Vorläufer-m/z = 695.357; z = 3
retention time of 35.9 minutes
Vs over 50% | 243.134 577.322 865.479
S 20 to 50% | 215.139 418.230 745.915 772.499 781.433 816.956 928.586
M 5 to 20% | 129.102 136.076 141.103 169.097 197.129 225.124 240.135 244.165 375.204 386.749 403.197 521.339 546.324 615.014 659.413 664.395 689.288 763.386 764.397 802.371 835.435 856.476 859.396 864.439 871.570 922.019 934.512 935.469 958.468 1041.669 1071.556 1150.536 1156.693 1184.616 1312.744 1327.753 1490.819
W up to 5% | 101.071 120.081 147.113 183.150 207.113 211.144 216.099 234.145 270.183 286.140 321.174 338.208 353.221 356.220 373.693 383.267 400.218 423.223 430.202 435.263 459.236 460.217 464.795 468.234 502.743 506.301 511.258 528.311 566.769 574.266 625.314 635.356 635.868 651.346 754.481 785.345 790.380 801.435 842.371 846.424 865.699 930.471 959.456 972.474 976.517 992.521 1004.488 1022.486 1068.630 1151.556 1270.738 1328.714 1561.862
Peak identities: 101.071 imm Q, 120.081 imm F, 129.102 y1-H2O, 136.076 imm Y, 147.113 y1, 244.165 y2, 373.693 y6-H2O^2+, 375.204 y3, 418.230 y7^2+, 459.236 b8-H2O^2+, 468.234 b8^2+, 502.743 b9-H2O^2+, 566.769 b10-H2O^2+, 625.314 b11^2+, 635.356 y5, 763.386 b6, 764.397 y6, 790.380 b14-NH3^2+, 835.435 y7, 846.424 b7-H2O, 934.512 y8, 935.469 b8, 1004.488 b9-H2O, 1022.486 b9, 1150.536 b10
Proposed peptide: YQRTDVTASQVAEFIMPK - 99%
PTMs: none | Calculated monoisotopic mass: 2083.0408 Da | Explained intensity: 19% | Protein: Beta sliding clamp (Celly_3202, F0REK4) | Species: Cellulophaga lytica | Neutral mass: 2083.049 Da | Stretches of unproven order: Y1-V6, T7-A8, F14-I15
Likely interfering peptide: EILPAAYGNDLGVILKPSSK/3 at m/z 695.73, with 234.145 y2, 243.134 b2, 321.174 y3, 356.220 b3, 546.324 y5, 659.413 y6, 772.499 y7, 928.586 y9, 1041.669 y10, 1156.693 y11, 1270.738 y12, 1327.753 y13, 1490.819 y14, 1561.862 y15

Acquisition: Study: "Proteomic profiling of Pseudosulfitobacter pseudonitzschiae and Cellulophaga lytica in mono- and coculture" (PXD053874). Organisms in this study: Cellulophaga lytica and Pseudosulfitobacter pseudonitzschiae. The sample: material: cells from agar colonies; medium: RMAR agar (1.2% agar). Proteins were proteolysed with trypsin. Fragmentation by HCD; spectra measured on Orbitrap Exploris 480.